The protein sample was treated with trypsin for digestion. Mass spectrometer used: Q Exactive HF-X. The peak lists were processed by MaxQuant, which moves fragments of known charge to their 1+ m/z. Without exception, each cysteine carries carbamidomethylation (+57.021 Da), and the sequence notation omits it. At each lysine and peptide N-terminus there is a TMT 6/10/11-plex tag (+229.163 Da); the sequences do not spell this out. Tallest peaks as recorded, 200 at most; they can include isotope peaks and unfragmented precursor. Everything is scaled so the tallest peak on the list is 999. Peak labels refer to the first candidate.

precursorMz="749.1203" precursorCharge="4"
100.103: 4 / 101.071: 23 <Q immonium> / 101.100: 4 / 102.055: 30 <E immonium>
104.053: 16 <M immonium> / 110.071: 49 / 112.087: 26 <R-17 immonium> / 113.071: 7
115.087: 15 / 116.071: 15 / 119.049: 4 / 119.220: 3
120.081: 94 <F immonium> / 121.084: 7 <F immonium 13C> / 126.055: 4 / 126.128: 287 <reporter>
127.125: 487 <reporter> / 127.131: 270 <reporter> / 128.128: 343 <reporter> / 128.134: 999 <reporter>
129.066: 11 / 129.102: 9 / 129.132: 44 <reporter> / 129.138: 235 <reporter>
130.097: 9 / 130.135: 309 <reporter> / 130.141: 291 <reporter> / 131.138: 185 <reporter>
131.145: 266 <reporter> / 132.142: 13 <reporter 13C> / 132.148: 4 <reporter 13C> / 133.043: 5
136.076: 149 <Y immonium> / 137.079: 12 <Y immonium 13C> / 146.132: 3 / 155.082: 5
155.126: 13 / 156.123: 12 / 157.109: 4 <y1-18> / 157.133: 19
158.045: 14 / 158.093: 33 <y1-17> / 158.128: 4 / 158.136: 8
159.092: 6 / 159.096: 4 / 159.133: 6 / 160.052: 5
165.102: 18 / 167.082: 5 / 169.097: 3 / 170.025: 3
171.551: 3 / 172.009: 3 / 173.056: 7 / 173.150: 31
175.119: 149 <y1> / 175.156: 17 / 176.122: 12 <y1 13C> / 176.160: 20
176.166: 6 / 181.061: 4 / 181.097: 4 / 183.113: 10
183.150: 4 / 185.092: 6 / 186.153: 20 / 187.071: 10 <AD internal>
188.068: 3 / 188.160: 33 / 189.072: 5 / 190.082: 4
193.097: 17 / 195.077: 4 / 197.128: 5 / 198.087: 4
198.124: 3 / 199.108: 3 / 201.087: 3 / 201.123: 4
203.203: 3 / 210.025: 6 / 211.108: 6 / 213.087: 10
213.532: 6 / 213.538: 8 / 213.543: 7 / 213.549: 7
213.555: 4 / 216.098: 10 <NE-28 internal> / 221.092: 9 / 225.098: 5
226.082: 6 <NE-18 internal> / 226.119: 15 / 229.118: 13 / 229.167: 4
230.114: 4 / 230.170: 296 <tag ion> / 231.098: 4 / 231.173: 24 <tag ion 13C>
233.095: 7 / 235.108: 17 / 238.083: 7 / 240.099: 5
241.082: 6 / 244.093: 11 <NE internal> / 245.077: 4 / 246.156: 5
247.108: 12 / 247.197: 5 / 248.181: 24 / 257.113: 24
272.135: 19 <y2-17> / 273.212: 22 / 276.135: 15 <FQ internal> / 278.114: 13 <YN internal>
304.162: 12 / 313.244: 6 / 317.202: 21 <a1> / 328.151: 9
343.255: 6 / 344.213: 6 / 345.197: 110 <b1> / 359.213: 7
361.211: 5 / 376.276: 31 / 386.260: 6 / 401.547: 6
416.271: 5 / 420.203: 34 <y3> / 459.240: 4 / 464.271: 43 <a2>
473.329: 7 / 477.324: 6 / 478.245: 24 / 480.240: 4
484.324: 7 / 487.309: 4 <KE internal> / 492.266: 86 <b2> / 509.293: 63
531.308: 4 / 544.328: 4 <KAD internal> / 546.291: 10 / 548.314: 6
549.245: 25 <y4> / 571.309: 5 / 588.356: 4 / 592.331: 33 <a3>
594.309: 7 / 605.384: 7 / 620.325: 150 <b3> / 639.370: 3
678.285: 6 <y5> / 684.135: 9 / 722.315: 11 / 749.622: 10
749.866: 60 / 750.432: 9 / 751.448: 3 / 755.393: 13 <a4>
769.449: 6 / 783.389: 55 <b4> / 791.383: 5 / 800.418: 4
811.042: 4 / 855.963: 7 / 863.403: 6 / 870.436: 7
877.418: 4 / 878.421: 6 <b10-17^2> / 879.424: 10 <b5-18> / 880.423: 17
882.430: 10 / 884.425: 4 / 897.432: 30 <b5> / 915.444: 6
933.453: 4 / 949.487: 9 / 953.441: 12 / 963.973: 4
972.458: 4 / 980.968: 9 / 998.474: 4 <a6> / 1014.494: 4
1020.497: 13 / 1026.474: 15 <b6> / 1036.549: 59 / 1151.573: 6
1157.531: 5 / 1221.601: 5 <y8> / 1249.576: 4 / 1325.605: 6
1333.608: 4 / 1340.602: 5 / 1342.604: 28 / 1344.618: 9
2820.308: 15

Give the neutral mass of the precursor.
It comes to 2992.452 Da, via (m/z − 1.00728) × 4.

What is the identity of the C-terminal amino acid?
R = arginine.

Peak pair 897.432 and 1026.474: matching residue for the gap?
The spacing comes out at 129.042. That corresponds to glutamate (E), residue mass 129.043.

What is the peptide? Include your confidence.
1. DFQYNEEEMKADKEEMNR (high)